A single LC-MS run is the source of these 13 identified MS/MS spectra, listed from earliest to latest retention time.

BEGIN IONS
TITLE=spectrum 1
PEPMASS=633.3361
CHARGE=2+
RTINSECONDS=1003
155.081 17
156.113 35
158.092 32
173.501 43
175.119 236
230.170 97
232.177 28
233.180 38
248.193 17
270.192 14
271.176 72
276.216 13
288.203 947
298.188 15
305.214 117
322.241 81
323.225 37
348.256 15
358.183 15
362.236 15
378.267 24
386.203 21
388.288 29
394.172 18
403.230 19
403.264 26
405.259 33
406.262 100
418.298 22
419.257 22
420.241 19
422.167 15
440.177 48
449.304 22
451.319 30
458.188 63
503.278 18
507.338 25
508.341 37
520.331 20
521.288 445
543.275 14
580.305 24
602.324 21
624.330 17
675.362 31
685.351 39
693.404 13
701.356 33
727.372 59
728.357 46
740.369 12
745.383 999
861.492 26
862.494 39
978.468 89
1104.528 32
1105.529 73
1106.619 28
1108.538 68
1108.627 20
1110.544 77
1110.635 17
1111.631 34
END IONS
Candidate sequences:
  [TMTpro]-TDPGTSDLR [firm, 99%]
Fragment assignments: 155.08 internal-PG | 158.09 y1-NH3+ | 175.12 y1+ | 270.19 y2-H2O+ | 271.18 y2-NH3+ | 288.20 y2+ | 305.21 intact tag | 378.27 a1+ | 386.20 y3-NH3+ | 403.23 y3+ | 406.26 b1+ | 458.19 internal-PGTSD | 503.28 b2-H2O+ | 521.29 b2+ | 624.33 precursor-H2O++ | 675.36 b4+ | 727.37 y7-H2O+ | 728.36 y7-NH3+ | 745.38 y7+ | 978.47 b7+

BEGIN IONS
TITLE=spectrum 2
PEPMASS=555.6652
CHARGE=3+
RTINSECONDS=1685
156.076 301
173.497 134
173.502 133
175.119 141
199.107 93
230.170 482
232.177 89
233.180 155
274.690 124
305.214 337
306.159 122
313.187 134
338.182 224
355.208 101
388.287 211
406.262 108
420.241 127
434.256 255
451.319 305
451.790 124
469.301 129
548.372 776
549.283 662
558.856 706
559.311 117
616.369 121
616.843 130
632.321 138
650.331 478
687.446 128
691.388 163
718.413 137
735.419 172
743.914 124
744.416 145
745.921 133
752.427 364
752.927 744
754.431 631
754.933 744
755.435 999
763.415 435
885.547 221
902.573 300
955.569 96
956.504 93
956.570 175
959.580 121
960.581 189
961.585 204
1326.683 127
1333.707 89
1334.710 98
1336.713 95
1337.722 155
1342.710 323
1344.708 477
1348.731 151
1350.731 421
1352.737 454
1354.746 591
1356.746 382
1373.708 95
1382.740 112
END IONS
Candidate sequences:
  [TMTpro]-EDTLPTRPK[TMTpro] [firm, 99%]
Fragment assignments: 274.69 y2++ | 305.21 intact tag | 355.21 internal-PTR | 406.26 a1+ | 434.26 b1+ | 451.32 y1+ | 451.79 y5++ | 548.37 y2+ | 549.28 b2+ | 558.86 y7++ | 559.31 b7++ | 616.37 y8++ | 632.32 b3-H2O+ | 650.33 b3+ | 687.45 y3-NH3+ | 735.42 a4+ | 763.42 b4+ | 885.55 y5-NH3+ | 902.57 y5+

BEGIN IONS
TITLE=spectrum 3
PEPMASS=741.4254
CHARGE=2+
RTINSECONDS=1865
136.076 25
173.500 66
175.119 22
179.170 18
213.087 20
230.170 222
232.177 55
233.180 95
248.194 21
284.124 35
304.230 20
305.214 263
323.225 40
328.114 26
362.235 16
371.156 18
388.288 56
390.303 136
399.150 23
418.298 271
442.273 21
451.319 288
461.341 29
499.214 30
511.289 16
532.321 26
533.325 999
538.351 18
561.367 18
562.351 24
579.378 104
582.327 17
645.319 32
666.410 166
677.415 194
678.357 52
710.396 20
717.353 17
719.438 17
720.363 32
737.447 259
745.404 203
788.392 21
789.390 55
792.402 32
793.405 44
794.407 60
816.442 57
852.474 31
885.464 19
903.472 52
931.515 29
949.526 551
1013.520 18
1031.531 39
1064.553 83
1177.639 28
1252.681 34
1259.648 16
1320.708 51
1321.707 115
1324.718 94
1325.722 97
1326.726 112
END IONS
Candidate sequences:
  [TMTpro]-LDPDASQK[TMTpro] [firm, 99%]
Fragment assignments: 213.09 internal-DP | 284.12 internal-PDA | 305.21 intact tag | 328.11 internal-DPD | 371.16 internal-PDAS | 390.30 a1+ | 399.15 internal-DPDA | 418.30 b1+ | 451.32 y1+ | 499.21 internal-PDASQ | 533.33 b2+ | 561.37 y2-H2O+ | 562.35 y2-NH3+ | 579.38 y2+ | 666.41 y3+ | 719.44 y4-H2O+ | 737.45 y4+ | 745.40 b4+ | 816.44 b5+ | 852.47 y5+ | 885.46 b6-H2O+ | 903.47 b6+ | 931.52 y6-H2O+ | 949.53 y6+ | 1013.52 b7-H2O+ | 1031.53 b7+ | 1064.55 y7+

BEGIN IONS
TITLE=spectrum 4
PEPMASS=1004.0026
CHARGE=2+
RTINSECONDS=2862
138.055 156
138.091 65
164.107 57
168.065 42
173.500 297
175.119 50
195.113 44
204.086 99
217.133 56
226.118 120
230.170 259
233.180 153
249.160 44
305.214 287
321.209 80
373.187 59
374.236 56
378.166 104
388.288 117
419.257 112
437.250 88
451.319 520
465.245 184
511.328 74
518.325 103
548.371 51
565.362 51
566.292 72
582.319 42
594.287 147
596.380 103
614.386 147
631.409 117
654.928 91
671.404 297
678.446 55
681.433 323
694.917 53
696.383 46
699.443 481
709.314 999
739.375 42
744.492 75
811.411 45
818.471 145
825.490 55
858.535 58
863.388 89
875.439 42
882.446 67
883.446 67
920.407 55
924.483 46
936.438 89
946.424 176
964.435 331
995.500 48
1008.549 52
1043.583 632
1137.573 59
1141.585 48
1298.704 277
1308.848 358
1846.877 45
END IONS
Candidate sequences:
  [TMTpro]-C[Carbamidomethyl]EDPGTPQFGYK[TMTpro] [good, 90%]
Fragment assignments: 226.12 internal-PQ | 305.21 intact tag | 373.19 internal-PQF | 437.25 a1+ | 451.32 y1+ | 465.25 b1+ | 566.29 a2+ | 594.29 b2+ | 614.39 y2+ | 671.40 y3+ | 709.31 b3+ | 818.47 y4+ | 863.39 b5+ | 936.44 a6+ | 946.42 b6-H2O+ | 964.44 b6+ | 995.50 precursor-NH3++ | 1043.58 y6+ | 1298.70 y9+

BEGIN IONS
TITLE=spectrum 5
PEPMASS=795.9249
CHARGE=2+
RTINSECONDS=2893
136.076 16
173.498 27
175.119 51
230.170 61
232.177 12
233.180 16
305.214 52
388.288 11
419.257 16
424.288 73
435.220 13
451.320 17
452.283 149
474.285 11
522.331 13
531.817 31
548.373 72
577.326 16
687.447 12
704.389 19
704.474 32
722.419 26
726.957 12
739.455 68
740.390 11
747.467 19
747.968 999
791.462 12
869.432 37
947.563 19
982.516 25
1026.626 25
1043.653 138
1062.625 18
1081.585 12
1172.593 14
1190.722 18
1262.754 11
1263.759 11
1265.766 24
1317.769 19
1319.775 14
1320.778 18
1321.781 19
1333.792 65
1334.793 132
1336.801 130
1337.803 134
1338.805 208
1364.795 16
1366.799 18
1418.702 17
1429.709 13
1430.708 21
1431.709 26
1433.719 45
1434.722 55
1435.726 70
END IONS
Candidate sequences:
  [TMTpro]-NGTYELVYTAR [good, 90%]
Fragment assignments: 136.08 immonium Y | 175.12 y1+ | 305.21 intact tag | 419.26 b1+ | 577.33 b3+ | 722.42 y6+ | 740.39 b4+ | 869.43 b5+ | 982.52 b6+ | 1081.59 b7+ | 1172.59 y10+

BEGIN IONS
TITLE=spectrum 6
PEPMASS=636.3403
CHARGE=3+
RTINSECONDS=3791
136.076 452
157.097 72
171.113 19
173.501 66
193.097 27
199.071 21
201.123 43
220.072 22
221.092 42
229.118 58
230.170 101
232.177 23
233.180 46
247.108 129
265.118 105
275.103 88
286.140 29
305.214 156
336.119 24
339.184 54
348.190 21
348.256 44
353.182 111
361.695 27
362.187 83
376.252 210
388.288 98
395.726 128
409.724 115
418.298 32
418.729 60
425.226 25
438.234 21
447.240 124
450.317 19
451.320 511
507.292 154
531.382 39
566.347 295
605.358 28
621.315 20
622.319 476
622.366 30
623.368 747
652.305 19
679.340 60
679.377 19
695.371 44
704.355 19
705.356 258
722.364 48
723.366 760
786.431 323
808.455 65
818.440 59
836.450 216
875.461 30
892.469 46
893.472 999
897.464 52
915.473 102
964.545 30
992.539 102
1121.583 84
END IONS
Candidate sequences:
  [TMTpro]-AMDTLGVEYGDK[TMTpro] [firm, 99%]
Fragment assignments: 136.08 immonium Y | 157.10 internal-GV | 171.11 internal-LG | 193.10 internal-YG-CO | 201.12 internal-VE-CO | 221.09 internal-YG | 229.12 internal-VE | 286.14 internal-GVE | 305.21 intact tag | 336.12 internal-YGD | 348.26 a1+ | 376.25 b1+ | 451.32 y1+ | 507.29 b2+ | 566.35 y2+ | 605.36 y3-H2O+ | 622.32 b3+ | 623.37 y3+ | 695.37 a4+ | 705.36 b4-H2O+ | 723.37 b4+ | 786.43 y4+ | 808.46 a5+ | 818.44 b5-H2O+ | 836.45 b5+ | 875.46 b6-H2O+ | 893.47 b6+ | 897.46 y5-H2O+ | 915.47 y5+ | 964.55 a7+ | 992.54 b7+ | 1121.58 b8+

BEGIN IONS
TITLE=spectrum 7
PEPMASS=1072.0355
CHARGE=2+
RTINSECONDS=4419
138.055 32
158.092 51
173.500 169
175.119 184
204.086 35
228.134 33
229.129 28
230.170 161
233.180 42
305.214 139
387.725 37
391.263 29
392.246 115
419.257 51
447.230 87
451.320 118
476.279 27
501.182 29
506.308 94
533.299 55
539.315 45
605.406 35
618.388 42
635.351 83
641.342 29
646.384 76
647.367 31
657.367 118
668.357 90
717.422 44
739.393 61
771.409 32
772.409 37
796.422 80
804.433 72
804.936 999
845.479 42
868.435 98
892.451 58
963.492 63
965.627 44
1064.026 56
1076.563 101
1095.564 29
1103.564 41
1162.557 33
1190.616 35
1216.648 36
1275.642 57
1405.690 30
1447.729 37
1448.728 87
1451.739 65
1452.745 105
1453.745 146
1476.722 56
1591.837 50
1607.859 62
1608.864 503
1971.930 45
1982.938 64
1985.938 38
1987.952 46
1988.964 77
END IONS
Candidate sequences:
  [TMTpro]-SFEAEINYNNPLGTGGR [firm, 99%]
Fragment assignments: 158.09 y1-NH3+ | 175.12 y1+ | 305.21 intact tag | 392.25 b1+ | 447.23 y5+ | 539.32 b2+ | 657.37 y7+ | 668.36 b3+ | 739.39 b4+ | 771.41 y8+ | 868.44 b5+ | 1095.56 b7+ | 1162.56 y11+ | 1275.64 y12+

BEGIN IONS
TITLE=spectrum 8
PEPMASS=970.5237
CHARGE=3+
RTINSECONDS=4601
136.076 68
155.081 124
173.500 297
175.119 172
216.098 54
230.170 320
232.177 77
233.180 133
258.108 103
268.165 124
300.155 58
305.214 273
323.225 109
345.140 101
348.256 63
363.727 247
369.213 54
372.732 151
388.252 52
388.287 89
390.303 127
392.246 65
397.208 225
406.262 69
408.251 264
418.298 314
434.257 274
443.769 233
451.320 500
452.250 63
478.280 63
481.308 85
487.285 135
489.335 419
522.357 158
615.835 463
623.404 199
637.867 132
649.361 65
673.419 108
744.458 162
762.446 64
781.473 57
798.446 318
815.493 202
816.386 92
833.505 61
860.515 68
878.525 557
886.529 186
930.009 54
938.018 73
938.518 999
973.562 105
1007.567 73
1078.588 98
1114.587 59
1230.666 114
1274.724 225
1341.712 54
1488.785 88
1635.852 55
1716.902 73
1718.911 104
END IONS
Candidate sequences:
  [TMTpro]-IAPSAAASQELYEPGLEPSATAK[TMTpro] [good, 90%]
Fragment assignments: 136.08 immonium Y | 268.17 internal-PGL | 300.16 internal-GLE | 305.21 intact tag | 345.14 internal-SQE | 390.30 a1+ | 397.21 internal-EPGL | 418.30 b1+ | 451.32 y1+ | 489.34 b2+ | 522.36 y2+ | 623.40 y3+ | 637.87 y10++ | 673.42 b4+ | 744.46 b5+ | 781.47 y5+ | 815.49 b6+ | 860.52 y6-H2O+ | 878.53 y6+ | 886.53 b7+ | 973.56 b8+ | 1007.57 y7+ | 1230.67 b10+ | 1274.72 y10+ | 1635.85 b13+

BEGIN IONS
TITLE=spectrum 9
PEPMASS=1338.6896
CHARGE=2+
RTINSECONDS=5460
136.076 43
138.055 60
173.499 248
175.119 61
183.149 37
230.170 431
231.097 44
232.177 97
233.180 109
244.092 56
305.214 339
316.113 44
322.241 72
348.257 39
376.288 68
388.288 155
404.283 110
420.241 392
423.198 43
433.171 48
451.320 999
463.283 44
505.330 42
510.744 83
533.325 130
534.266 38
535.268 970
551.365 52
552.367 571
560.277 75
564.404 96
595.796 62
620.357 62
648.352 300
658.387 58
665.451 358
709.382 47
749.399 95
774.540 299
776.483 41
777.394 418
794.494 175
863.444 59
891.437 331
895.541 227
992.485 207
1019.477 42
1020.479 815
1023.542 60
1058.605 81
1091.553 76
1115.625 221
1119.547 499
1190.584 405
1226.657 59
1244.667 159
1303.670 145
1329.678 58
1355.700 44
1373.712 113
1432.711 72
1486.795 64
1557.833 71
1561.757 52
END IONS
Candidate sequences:
  [TMTpro]-DDLENEVALEEGYTELTK[TMTpro] [firm, 99%]
Fragment assignments: 136.08 immonium Y | 231.10 internal-TE | 244.09 internal-EN | 305.21 intact tag | 316.11 internal-EEG | 420.24 b1+ | 451.32 y1+ | 535.27 b2+ | 552.37 y2+ | 620.36 a3+ | 648.35 b3+ | 665.45 y3+ | 749.40 a4+ | 776.48 y4-H2O+ | 777.39 b4+ | 794.49 y4+ | 863.44 a5+ | 891.44 b5+ | 895.54 y5+ | 992.49 a6+ | 1020.48 b6+ | 1058.61 y6+ | 1091.55 a7+ | 1115.63 y7+ | 1119.55 b7+ | 1190.58 b8+ | 1226.66 y8-H2O+ | 1244.67 y8+ | 1303.67 b9+ | 1329.68 precursor-H2O++ | 1355.70 y9-H2O+ | 1373.71 y9+ | 1432.71 b10+ | 1486.80 y10+ | 1557.83 y11+ | 1561.76 b11+

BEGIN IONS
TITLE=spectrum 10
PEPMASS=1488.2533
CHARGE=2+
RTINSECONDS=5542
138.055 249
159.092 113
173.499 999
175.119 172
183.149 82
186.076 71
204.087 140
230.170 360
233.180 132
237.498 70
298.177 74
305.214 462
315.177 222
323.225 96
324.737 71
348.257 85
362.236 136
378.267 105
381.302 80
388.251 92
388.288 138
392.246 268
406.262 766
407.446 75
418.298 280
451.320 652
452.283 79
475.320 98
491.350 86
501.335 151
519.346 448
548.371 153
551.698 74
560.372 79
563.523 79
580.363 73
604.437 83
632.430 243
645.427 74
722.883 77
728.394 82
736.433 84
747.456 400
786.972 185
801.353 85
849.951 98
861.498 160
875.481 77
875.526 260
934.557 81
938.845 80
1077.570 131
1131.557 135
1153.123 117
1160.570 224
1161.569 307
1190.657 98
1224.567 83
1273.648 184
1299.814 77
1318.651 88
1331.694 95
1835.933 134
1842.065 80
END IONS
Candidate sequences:
  [TMTpro]-TIIDNTDLGYEVLPINTQYEGM[Oxidation]R [good, 90%]
Fragment assignments: 175.12 y1+ | 305.21 intact tag | 315.18 y3-CH4SO+ | 378.27 a1+ | 406.26 b1+ | 491.35 a2+ | 501.34 b2-H2O+ | 519.35 b2+ | 604.44 a3+ | 632.43 b3+ | 747.46 b4+ | 861.50 b5+ | 1077.57 b7+ | 1160.57 y10-CH4SO+ | 1161.57 y10-CH4SO+ isotope | 1190.66 b8+ | 1224.57 y10+ | 1273.65 y11-CH4SO+

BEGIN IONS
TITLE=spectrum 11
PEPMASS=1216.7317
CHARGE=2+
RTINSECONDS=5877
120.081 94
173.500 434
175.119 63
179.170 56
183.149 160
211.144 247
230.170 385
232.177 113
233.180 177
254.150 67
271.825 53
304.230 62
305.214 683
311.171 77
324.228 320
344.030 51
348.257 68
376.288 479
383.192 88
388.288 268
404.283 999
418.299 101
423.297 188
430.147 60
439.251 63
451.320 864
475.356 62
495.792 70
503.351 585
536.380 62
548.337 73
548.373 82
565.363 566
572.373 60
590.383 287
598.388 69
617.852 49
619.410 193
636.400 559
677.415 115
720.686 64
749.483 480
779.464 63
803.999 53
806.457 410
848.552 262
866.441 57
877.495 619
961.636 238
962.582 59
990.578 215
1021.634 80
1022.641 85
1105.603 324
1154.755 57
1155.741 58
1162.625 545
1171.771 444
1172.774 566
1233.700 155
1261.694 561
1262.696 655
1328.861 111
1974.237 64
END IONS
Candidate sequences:
  [TMTpro]-VVSSEALDGVPILVLANK[TMTpro] [firm, 99%]
Fragment assignments: 183.15 internal-PI-CO | 211.14 internal-PI | 254.15 internal-GVP | 305.21 intact tag | 324.23 internal-PIL | 376.29 a1+ | 404.28 b1+ | 423.30 internal-VPIL | 451.32 y1+ | 475.36 a2+ | 503.35 b2+ | 536.38 internal-PILVL | 548.34 y2-NH3+ | 565.36 y2+ | 572.37 b3-H2O+ | 590.38 b3+ | 636.40 y3+ | 677.42 b4+ | 749.48 y4+ | 806.46 b5+ | 848.55 y5+ | 877.50 b6+ | 961.64 y6+ | 962.58 a7+ | 990.58 b7+ | 1105.60 b8+ | 1154.76 y8-NH3+ | 1162.63 b9+ | 1171.77 y8+ | 1172.77 y8+ isotope | 1233.70 a10+ | 1261.69 b10+ | 1262.70 b10+ isotope

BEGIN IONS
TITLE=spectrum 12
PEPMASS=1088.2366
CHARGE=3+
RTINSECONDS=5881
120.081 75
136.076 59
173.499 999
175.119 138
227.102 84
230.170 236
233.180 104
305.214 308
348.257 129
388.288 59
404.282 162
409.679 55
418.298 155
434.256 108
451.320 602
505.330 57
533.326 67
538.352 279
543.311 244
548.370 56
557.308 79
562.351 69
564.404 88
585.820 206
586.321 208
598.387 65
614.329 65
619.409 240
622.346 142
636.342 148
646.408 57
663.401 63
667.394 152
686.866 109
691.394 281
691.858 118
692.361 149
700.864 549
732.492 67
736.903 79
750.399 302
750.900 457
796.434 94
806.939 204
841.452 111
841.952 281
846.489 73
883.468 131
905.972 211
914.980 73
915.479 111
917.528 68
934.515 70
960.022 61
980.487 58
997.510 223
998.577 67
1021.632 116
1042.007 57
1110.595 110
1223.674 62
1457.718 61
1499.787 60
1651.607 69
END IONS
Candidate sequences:
  [TMTpro]-VTGEPEM[Oxidation]IGTEVISEFLINSEESK[TMTpro] [firm, 99%]
Fragment assignments: 120.08 immonium F | 305.21 intact tag | 404.28 b1+ | 451.32 y1+ | 505.33 b2+ | 538.35 y2+ | 562.35 b3+ | 663.40 a4+ | 667.39 y3+ | 691.39 b4+ | 750.40 y10++ | 750.90 y10++ isotope | 796.43 y4+ | 841.45 y12-H2O++ | 883.47 y5+ | 980.49 y6-NH3+ | 997.51 y6+ | 1110.60 y7+ | 1223.67 y8+ | 1499.79 y10+

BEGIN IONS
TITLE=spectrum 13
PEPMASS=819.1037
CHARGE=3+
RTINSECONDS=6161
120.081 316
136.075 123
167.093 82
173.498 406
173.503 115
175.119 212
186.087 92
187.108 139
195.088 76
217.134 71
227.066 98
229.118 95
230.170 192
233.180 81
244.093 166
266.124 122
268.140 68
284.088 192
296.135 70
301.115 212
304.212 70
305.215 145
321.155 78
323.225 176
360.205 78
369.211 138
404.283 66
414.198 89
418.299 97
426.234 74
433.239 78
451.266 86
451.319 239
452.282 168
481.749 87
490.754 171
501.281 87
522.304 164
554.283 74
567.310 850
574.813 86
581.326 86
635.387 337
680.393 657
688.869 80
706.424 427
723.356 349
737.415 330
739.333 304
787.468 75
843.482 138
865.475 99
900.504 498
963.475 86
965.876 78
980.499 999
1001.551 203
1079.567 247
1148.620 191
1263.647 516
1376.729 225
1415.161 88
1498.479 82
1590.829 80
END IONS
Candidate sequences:
  [TMTpro]-FDLGQDVIDFTGHALALYR [firm, 99%]
Fragment assignments: 120.08 immonium F | 136.08 immonium Y | 167.09 internal-GH-CO | 175.12 y1+ | 186.09 internal-GQ | 195.09 internal-GH | 229.12 internal-DL | 244.09 internal-QD | 266.12 internal-GHA | 296.14 internal-TGH | 301.12 internal-GQD | 305.22 intact tag | 321.16 y2-NH3+ | 414.20 internal-DLGQ | 451.27 y3+ | 452.28 b1+ | 501.28 y9++ | 522.30 y4+ | 567.31 b2+ | 574.81 y10++ | 635.39 y5+ | 680.39 b3+ | 688.87 y12++ | 706.42 y6+ | 737.42 b4+ | 843.48 y7+ | 865.48 b5+ | 900.50 y8+ | 963.48 b6-NH3+ | 980.50 b6+ | 1001.55 y9+ | 1079.57 b7+ | 1148.62 y10+ | 1263.65 y11+ | 1376.73 y12+ | 1590.83 y14+

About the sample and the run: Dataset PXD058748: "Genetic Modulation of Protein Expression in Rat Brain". The sample is from Rattus norvegicus. Experimental condition: material: whole brain. Digestion was done with trypsin. Acquisition details: instrument Orbitrap Fusion, fragmentation HCD.